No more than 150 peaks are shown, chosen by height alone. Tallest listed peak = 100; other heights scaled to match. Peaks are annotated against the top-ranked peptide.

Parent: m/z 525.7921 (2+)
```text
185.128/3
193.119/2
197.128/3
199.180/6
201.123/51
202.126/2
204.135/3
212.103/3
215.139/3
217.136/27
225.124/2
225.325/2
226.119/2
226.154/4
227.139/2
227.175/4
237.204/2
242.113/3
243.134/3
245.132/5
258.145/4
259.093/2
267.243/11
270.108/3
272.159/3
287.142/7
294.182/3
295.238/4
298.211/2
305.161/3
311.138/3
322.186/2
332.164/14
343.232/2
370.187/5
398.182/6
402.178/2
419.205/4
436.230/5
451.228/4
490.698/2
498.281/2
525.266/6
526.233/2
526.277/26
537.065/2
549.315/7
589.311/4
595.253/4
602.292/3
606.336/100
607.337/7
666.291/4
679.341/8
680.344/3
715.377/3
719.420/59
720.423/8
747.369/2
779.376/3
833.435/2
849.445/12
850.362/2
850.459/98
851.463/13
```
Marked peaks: 322.186 y(2)+, 436.230 y(3)+, 549.315 y(4)+, 606.336 y(5)+, 719.420 y(6)+, 850.459 y(7)+, 201.123 b(2)+, 332.164 b(3)+, 305.161 y(2)-NH3+, 419.205 y(3)-NH3+, 589.311 y(5)-NH3+, 833.435 y(7)-NH3+, 217.136 int(IM-CO), 245.132 int(IM), 202.126 b(2)+ isotope, 607.337 y(5)+ isotope, 720.423 y(6)+ isotope, 851.463 y(7)+ isotope
Peptide: SIMIGLNFR (near certain)
Modifications: none
Elemental formula: C47H79N13O12S
Calculated mass: 1049.5692 Da
Precursor mass error: +0.4 ppm
Bonds covered: 6 of 8
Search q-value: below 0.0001
Organism: Chlorobaculum tepidum
Observed mass: 1049.570 Da
Order not shown by the fragments: S1-I2, F8-R9

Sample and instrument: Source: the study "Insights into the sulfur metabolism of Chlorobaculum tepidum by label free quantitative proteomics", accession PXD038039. Taxonomy: Chlorobaculum tepidum TLS. The enzyme used for digestion was trypsin. Peptides were fragmented with HCD.